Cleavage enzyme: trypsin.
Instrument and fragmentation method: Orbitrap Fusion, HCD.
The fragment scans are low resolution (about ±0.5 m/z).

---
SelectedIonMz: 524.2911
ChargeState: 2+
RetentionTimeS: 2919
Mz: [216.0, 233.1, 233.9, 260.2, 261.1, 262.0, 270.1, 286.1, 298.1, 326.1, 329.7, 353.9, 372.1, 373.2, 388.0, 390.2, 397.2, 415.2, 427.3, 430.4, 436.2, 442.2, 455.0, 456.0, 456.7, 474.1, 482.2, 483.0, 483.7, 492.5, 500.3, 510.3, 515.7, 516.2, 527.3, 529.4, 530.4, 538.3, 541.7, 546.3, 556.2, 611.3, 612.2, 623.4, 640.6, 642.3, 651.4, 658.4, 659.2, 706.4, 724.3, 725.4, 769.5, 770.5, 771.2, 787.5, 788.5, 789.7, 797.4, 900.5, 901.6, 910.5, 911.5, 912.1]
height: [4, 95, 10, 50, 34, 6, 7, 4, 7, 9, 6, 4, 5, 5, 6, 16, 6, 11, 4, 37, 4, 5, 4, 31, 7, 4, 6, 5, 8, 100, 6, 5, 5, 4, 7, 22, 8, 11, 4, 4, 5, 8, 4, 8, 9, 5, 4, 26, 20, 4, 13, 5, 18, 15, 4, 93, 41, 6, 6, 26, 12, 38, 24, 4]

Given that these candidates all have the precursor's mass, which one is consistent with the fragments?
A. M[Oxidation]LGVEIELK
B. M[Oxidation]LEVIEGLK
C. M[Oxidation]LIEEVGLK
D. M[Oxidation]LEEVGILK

Answer: D
Matching the b and y ions to the spectrum gives 8 for A, 9 for B, 6 for C and 11 for D.

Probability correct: 0.99
Labelled peaks: {"a2+": 233.1, "y2+": 260.2, "b3-H2O+": 372.1, "y3+": 373.2, "b3+": 390.2, "y4+": 430.4, "y5+": 529.4, "y5+ M+1": 530.4, "y6+": 658.4, "y7-H2O+": 769.5, "y7+": 787.5, "y8+": 900.5}